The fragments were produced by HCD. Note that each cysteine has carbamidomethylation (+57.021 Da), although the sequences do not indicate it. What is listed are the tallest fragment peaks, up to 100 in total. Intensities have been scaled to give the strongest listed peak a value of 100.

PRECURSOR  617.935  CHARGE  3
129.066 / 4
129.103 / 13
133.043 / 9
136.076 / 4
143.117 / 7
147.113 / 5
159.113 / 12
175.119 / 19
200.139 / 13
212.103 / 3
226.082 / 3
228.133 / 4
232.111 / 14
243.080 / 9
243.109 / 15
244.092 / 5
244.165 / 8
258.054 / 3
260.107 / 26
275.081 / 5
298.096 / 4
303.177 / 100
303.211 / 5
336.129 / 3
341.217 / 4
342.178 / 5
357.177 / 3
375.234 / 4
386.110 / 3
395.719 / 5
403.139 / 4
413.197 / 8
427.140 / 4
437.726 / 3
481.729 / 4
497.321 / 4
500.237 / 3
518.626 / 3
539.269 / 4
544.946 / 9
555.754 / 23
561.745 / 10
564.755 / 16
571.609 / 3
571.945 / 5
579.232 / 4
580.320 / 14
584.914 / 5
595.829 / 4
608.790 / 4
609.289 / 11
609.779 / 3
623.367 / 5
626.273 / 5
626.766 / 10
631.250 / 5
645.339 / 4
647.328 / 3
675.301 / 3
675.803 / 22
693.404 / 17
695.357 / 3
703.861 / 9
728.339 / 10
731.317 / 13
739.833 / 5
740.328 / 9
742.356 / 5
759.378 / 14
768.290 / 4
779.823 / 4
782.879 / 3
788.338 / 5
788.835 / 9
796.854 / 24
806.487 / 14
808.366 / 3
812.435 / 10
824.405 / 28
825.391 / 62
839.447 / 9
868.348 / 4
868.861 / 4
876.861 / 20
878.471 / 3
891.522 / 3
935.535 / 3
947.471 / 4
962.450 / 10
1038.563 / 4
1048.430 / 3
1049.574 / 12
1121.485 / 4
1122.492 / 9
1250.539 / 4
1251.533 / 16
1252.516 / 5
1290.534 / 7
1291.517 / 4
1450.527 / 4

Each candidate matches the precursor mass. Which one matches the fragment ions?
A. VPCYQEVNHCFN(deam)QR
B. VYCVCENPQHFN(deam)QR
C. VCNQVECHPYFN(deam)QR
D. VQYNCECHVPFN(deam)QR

VCNQVECHPYFN(deam)QR, listed as C.

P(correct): 98%
Fragment assignments:
- imm(C(cam)), 133.043
- imm(Y), 136.076
- y1, 175.119
- internal QV-CO, 200.139
- internal QV, 228.133
- a2, 232.111
- internal NQ, 243.109
- internal N(deam)Q, 244.092
- b2, 260.107
- internal CN, 275.081
- internal CH, 298.096
- y2, 303.177
- internal NQV, 342.178
- internal QVE, 357.177
- internal CNQ, 403.139
- y6 2+, 413.197
- internal ECH, 427.140
- y7 2+, 481.729
- y8 2+, 561.745
- y13 3+, 584.914
- y9 2+, 626.273
- y10 2+, 675.803
- y5, 728.339
- y11-NH3 2+, 731.317
- y11 2+, 739.833
- y12-NH3 2+, 788.338
- y12-NH3 2+ 13C, 788.835
- y12 2+, 796.854
- y6-NH3, 808.366
- y6, 825.391
- y13-NH3 2+, 868.348
- y13 2+, 876.861
- y7, 962.450
- y8, 1122.492
- y9, 1251.533